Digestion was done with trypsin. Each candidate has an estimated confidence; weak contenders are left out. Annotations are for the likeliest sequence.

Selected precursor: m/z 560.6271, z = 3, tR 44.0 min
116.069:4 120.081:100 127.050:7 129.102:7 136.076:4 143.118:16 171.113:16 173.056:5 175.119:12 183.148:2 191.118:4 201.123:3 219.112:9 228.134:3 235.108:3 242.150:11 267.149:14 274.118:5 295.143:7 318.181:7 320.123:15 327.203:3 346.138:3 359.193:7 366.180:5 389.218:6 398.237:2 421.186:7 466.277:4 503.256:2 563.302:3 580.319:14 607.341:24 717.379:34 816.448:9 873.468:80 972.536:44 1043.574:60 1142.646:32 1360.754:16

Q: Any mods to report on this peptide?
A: Modifications to report: none.

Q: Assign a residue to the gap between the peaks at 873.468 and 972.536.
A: Taking the difference yields 99.068, in agreement with valine (V), residue mass 99.068.

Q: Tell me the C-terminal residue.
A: Residue: arginine (R).

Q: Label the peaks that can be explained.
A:
175.119  y_1 +R
466.277  y_3 +YK
580.319  y_4 +N
717.379  y_5 +H
359.193  y_5^2
816.448  y_6 +V
873.468  y_7 +G
972.536  y_8 +V
1043.574  y_9 +A
1142.646  y_10 +V
607.341  y_11^2 +A
1360.754  y_12 +F
173.056  b_2 +GD
320.123  b_3 +F
143.118  int(AV-28)
171.113  int(AV)
191.118  int(FA-28)
219.112  int(FA)
228.134  int(AVG)
242.150  int(AVA)
267.149  int(FF-28)
295.143  int(FF)
318.181  int(FAV)
327.203  int(VAVG)
366.180  int(FFA)
389.218  int(FAVA)
120.081  imm. F
136.076  imm. Y

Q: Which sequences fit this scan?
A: {"GDFFAVAVGVHNYKR": "firm"}

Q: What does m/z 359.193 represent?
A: The ion y_5^2 accounts for m/z 359.193: the last 5 residues (HNYKR), charge 2+.

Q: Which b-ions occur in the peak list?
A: b2 and b3.

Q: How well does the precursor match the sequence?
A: The m/z calculates to 560.6266, so the error is +0.9 ppm.